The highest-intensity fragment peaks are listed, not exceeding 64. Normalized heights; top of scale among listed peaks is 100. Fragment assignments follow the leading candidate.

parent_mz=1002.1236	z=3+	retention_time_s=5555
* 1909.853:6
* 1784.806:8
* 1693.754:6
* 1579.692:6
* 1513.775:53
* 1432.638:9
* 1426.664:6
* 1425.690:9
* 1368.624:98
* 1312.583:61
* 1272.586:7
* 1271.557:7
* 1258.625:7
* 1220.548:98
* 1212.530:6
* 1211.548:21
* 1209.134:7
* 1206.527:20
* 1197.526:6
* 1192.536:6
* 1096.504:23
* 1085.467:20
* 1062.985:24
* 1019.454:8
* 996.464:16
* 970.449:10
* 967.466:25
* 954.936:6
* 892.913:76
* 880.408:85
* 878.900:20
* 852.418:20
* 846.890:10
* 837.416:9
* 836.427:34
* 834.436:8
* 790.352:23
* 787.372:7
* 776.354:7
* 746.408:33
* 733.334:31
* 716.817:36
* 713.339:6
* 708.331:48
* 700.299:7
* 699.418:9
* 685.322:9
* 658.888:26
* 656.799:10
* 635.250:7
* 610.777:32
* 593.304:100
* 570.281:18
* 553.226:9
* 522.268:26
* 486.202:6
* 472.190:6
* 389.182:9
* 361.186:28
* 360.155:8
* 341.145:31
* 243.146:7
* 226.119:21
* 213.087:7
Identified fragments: int. DP (213.09); int. PQ (226.12); int. PQD (341.15); int. PDF (360.16); y4 (522.27); int. PQDPD (553.23); b4 (570.28); y5 (593.30); b9++ (610.78); y11++ (656.80); y6 (708.33); y12++ (713.34); b11++ (716.82); b5 (733.33); b12++ (790.35); y7 (836.43); b13++ (846.89); a6 (852.42); b6 (880.41); y15++ (892.91); b15++ (954.94); y8 (967.47); precursor-NH3+++ (996.46); b16++ (1019.45); y18++ (1062.99); y9 (1096.50); b19-H2O++ (1197.53); b19++ (1206.53); y10 (1211.55); b9 (1220.55); y11 (1312.58); b11 (1432.64); b12 (1579.69); y15 (1784.81)
Top hit: FREHYFPQDPDFITDEMKDAPSYR, very high
PTMs: none | Molecular formula: C136H190N34O42S | Matched intensity: 68% | Bonds covered: 14 of 23 | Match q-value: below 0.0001 | Neutral mass: 3003.349 Da | Stretches of unproven order: F1-H4, P7-D9, P10-D11, P21-R24

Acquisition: The sample analysed here came from Nematostella vectensis. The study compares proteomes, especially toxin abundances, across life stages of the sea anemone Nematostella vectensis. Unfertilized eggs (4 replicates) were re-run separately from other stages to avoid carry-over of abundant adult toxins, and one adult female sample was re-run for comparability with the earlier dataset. Digested with trypsin. Spectra from Q Exactive, fragmentation method HCD.